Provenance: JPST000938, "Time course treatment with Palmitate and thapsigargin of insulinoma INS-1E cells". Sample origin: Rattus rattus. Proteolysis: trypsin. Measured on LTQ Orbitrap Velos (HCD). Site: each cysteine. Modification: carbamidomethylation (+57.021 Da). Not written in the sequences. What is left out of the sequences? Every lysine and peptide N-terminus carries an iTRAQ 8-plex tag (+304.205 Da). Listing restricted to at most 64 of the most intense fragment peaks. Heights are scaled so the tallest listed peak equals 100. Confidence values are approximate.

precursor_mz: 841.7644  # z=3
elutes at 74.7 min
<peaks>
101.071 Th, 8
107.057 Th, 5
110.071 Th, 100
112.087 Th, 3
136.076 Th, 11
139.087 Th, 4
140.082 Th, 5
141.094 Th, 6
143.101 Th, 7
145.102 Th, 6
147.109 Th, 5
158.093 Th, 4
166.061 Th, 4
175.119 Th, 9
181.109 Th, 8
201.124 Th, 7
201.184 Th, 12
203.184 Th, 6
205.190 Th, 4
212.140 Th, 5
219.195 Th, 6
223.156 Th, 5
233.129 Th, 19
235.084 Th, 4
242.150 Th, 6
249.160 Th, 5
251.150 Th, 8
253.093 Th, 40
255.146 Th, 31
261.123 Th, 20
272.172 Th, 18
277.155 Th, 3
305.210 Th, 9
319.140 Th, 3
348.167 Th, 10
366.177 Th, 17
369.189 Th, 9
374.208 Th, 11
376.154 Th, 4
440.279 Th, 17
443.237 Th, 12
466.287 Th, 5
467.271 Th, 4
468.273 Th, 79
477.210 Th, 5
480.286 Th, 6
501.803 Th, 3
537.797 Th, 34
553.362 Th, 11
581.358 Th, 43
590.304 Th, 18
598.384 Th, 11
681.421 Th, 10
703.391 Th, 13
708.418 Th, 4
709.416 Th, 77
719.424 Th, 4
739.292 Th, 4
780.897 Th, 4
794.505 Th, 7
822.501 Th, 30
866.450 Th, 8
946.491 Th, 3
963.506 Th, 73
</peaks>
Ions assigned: y1 175.119, y2 272.172, y4 443.237, y5 590.304, y6 703.391, y7 866.450, y8 963.506, b1 468.273, b2 581.358, b3 709.416, b4 822.501, b5(2+) 480.286, b6(2+) 537.797, b10(2+) 780.897, y1-17 158.093, y2-17 255.146, y3-17 369.189, y8-17 946.491, a1 440.279, a2 553.362, a3 681.421, a4 794.505, int(LH-28) 223.156, int(PY-28) 233.129, int(LQ) 242.150, int(YL-28) 249.160, int(LH) 251.150, int(HD) 253.093, int(PY) 261.123, int(YL) 277.155, int(FGN) 319.140, int(LHD) 366.177, int(PYL) 374.208, int(DPY) 376.154, immonium Q 101.071, immonium H 110.071, immonium R-17 112.087, immonium Y 136.076, tag ion 305.210
Best hit: YLQLHDLEEDPYLFGNPR, 0.99
Chemical formula: C109[13C]7H171N28[15N]O34; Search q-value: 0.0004; Observed mass: 2522.271 Da; Residues the ladder does not order: L7-D10, G15-N16